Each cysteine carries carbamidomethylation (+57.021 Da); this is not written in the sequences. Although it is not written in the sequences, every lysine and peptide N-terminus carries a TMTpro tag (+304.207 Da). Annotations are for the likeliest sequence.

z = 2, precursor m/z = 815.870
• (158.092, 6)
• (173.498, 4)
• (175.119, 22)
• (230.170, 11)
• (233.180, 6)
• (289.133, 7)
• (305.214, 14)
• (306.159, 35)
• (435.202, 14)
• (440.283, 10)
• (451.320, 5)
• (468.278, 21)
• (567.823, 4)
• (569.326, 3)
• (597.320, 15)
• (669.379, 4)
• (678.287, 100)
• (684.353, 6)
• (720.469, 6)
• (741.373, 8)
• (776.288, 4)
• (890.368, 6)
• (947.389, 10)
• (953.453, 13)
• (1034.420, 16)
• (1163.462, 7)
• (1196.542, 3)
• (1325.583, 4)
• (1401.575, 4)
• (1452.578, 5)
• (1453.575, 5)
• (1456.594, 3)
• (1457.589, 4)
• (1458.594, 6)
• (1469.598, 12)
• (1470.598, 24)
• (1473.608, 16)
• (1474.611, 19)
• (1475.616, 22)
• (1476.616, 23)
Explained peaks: y1 = 175.119 | y2 = 306.159 | y3 = 435.202 | y6 = 678.287 | y8 = 890.368 | y9 = 947.389 | y10 = 1034.420 | y11 = 1163.462 | b1 = 468.278 | b2 = 597.320 | b3 = 684.353 | b4 = 741.373 | b6 = 953.453 | b9 = 1196.542 | b10 = 1325.583 | y1-NH3 = 158.092 | y2-NH3 = 289.133 | y7-NH3 = 776.288 | a1 = 440.283 | a2 = 569.326 | whole tag = 305.214
Proposed peptides:
#1 YESGPDGGEEMR, 99%
PTMs: only the fixed ones; Intensity explained: 64%; Backbone bonds with an ion: 8 of 11; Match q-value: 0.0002; Source protein: Isoform B of Kinesin light chain 1 (Klc1, P37285-3); Protein positions: 532-543; Species: Rattus norvegicus; Observed mass: 1629.725 Da; Order not shown by the fragments: P5-D6, G7-E9

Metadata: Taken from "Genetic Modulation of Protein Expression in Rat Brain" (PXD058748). Species: Rattus norvegicus. The sample: material: whole brain. Digestion: trypsin. Acquisition: HCD on Orbitrap Fusion.